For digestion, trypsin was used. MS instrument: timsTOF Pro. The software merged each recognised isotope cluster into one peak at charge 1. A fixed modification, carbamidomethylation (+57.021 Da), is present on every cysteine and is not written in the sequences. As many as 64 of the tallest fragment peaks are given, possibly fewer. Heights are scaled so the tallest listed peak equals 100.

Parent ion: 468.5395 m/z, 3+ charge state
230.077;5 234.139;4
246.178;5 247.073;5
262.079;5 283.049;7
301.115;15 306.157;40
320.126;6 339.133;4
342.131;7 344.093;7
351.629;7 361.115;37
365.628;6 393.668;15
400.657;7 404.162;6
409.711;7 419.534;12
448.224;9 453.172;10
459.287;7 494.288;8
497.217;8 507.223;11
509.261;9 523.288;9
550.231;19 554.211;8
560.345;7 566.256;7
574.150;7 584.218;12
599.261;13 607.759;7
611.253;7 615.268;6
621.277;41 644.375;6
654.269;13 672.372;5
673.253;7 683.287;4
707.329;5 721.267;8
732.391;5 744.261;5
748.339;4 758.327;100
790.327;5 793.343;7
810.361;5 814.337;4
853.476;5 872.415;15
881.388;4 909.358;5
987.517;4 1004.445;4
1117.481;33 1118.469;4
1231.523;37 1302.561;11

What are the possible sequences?
TANDMIHAEN(deam)MR (confident)

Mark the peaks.
306.157 [y2 +MR]; 550.231 [y4 +EN(deam)]; 758.327 [y6 +HA]; 1117.481 [y9 +DMI]; 1231.523 [y10 +N]; 1302.561 [y11 +A]; 404.162 [y3-17]; 230.077 [internal ND]; 247.073 [internal DM]; 301.115 [internal AND]; 453.172 [internal HAEN(deam)]; 497.217 [internal DMIH]

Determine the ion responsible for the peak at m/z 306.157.
The peak at m/z 306.157 is y2: the last 2 residues (MR), charge 1+.

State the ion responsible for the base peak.
The ion observed at m/z 758.327 is y6. It represents the last 6 residues (HAENMR), charge 1+.

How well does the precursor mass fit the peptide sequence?
The expected m/z is 468.5396, making the error -0.2 ppm.